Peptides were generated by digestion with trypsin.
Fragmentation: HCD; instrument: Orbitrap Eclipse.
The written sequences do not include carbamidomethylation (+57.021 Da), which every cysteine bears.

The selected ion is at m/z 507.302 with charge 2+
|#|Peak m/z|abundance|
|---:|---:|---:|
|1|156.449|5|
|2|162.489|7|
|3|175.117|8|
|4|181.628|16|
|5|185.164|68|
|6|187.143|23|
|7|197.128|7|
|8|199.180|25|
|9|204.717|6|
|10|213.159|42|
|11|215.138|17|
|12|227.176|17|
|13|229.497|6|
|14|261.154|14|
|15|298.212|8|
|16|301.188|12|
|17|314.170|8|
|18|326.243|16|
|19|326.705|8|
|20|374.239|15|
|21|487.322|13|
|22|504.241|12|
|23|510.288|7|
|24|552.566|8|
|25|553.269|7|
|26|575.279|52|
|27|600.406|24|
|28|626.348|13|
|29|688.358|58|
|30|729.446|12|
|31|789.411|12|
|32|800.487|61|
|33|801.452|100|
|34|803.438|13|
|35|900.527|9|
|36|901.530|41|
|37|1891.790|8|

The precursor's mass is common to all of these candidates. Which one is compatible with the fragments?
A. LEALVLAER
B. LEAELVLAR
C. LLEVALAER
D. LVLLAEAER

D = LVLLAEAER. Totals of matched b and y ions: 3 for A, 3 for B, 3 for C and 8 for D.

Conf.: 99%
Annotated peaks: y1 (175.117) | a2 (185.164) | internal-LL-CO (199.180) | b2 (213.159) | internal-LL (227.176) | internal-LLA (298.212) | internal-LAE (314.170) | b3 (326.243) | y4 (504.241) | y5 (575.279) | y6 (688.358) | y7 (801.452) | y8 (900.527)